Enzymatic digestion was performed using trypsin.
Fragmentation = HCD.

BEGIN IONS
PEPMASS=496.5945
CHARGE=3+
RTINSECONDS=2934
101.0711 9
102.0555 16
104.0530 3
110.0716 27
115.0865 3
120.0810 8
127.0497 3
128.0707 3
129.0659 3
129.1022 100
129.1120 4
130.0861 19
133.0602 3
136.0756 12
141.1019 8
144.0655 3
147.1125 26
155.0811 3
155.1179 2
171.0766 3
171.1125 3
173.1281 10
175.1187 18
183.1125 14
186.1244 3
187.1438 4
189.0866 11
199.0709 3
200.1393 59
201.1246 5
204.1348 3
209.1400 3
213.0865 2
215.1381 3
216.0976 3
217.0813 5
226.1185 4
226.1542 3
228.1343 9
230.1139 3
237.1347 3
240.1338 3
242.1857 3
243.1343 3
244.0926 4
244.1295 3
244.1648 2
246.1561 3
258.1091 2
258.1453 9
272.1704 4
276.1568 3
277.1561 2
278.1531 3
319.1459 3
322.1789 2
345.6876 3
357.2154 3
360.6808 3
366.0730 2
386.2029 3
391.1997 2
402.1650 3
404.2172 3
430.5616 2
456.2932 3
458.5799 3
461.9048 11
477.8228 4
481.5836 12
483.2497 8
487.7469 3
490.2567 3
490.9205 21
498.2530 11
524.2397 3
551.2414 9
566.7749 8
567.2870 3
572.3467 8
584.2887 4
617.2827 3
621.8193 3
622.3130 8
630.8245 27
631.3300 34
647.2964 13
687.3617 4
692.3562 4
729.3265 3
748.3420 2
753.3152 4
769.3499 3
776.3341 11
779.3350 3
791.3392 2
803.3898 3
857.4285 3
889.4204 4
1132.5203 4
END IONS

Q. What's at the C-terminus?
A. K, that is, lysine.

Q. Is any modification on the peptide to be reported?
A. No, there is none to report.

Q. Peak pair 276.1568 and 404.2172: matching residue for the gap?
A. A gap of 128.0604 fits glutamine (Q), residue mass 128.0586.

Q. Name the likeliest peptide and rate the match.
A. NIKDKLENEQEK
Confidence: 0.99

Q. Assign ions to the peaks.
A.
| m/z | ion |
|---|---|
| 147.1125 | y1+ |
| 276.1568 | y2+ |
| 404.2172 | y3+ |
| 647.2964 | y5+ |
| 776.3341 | y6+ |
| 889.4204 | y7+ |
| 566.7749 | y9++ |
| 630.8245 | y10++ |
| 687.3617 | y11++ |
| 458.5799 | y11+++ |
| 228.1343 | b2+ |
| 129.1022 | y1-H2O+ |
| 130.0861 | y1-NH3+ |
| 258.1453 | y2-H2O+ |
| 386.2029 | y3-H2O+ |
| 621.8193 | y10-H2O++ |
| 622.3130 | y10-NH3++ |
| 200.1393 | a2+ |
| 490.9205 | precursor-NH3+++ |
| 101.0711 | imm Q |
| 102.0555 | imm E |
| 631.3300 | y10++ isotope |